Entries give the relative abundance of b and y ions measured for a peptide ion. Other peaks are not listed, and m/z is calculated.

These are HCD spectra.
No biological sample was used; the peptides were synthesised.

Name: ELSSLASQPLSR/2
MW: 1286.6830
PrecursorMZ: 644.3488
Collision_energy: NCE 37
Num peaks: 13
175.119 13 y1
243.134 19 b2
262.151 7 y2
330.166 3 b3
375.235 1 y3
417.198 3 b4
472.288 52 y4
600.346 11 y5
687.378 65 y6
758.416 100 y7
871.500 26 y8
958.532 26 y9
1045.564 56 y10

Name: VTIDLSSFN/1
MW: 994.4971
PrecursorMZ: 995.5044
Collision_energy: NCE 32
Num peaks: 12
133.061 8 y1
201.123 58 b2
280.129 29 y2
314.207 7 b3
367.161 18 y3
429.234 100 b4
454.193 14 y4
542.318 20 b5
567.277 18 y5
629.350 7 b6
682.304 3 y6
863.451 4 b8

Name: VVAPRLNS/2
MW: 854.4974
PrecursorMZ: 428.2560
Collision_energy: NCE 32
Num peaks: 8
199.144 47 b2
270.181 4 b3
293.669 43 y5²⁺
329.188 5 y6²⁺
489.278 20 y4
586.331 75 y5
657.368 100 y6
756.436 13 y7

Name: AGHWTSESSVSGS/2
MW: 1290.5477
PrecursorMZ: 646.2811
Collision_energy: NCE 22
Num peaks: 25
106.050 9 y1
163.071 24 y2
250.103 100 y3
266.125 6 b3
349.172 15 y4
385.167 1 b7²⁺
428.683 2 b8²⁺
436.204 8 y5
452.204 8 b4
472.199 23 b9²⁺
521.733 32 b10²⁺
523.236 9 y6
553.252 10 b5
565.249 83 b11²⁺
593.760 24 b12²⁺
640.284 5 b6
652.278 2 y7
739.310 3 y8
769.326 15 b7
840.358 2 y9
856.358 16 b8
943.390 28 b9
1042.459 52 b10
1129.491 18 b11
1186.512 1 b12

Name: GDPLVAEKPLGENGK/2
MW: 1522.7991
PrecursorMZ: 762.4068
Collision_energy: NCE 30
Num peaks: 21
147.113 4 y1
204.134 5 y2
270.108 22 b3
318.177 7 y3
383.193 26 b4
482.261 27 b5
504.241 7 y5
521.780 4 y10²⁺
553.298 12 b6
571.314 13 y11²⁺
617.325 1 y6
627.856 5 y12²⁺
676.383 100 y13²⁺
682.341 11 b7
714.378 41 y7
842.473 19 y8
971.516 20 y9
1042.553 62 y10
1141.621 25 y11
1206.636 3 b12
1254.705 4 y12